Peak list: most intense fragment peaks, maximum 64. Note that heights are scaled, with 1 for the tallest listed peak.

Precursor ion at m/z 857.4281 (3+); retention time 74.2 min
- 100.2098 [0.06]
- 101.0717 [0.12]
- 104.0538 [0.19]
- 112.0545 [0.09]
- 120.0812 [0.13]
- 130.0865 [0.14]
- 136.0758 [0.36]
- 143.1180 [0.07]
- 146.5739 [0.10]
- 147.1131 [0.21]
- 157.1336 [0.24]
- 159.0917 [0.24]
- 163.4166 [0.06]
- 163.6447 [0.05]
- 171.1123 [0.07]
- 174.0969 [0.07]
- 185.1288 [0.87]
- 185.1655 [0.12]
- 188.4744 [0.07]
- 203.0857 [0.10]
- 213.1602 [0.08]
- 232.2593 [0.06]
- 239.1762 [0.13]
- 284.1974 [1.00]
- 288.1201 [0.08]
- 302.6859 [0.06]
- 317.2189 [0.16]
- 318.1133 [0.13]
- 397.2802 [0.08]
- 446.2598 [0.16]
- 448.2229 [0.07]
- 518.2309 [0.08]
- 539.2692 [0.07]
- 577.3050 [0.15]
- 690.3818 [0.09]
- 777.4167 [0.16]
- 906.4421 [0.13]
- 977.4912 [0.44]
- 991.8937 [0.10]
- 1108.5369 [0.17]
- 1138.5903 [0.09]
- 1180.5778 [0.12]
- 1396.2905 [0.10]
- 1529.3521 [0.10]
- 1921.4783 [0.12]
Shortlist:
- IAVIYWSGTGNTQAMAESIMEGLK (secure, 99%)
Modifications: none
Molecular formula: C113H180N28O36S2
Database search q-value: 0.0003
Measured neutral mass: 2569.262 Da
Residues the ladder does not order: I1-A2, Y5-A14, A16-E17, G22-L23
Assignments: 101.0717 [immonium Q] | 104.0538 [immonium M] | 130.0865 [y1-17] | 136.0758 [immonium Y] | 143.1180 [internal-AV-28] | 147.1131 [y1] | 157.1336 [a2] | 159.0917 [immonium W] | 171.1123 [internal-AV] | 185.1288 [b2] | 185.1655 [internal-VI-28] | 203.0857 [internal-AM] | 213.1602 [internal-VI] | 284.1974 [b3] | 288.1201 [internal-AES] | 317.2189 [y3] | 318.1133 [internal-MEG] | 397.2802 [b4] | 446.2598 [y4] | 577.3050 [y5] | 690.3818 [y6] | 777.4167 [y7] | 977.4912 [y9] | 1108.5369 [y10]

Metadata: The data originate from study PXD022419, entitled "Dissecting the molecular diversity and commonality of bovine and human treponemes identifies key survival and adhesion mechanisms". Experimental condition: organism: Treponema pedis; material: cell pellet. Protease: trypsin. Spectra were acquired on Q Exactive.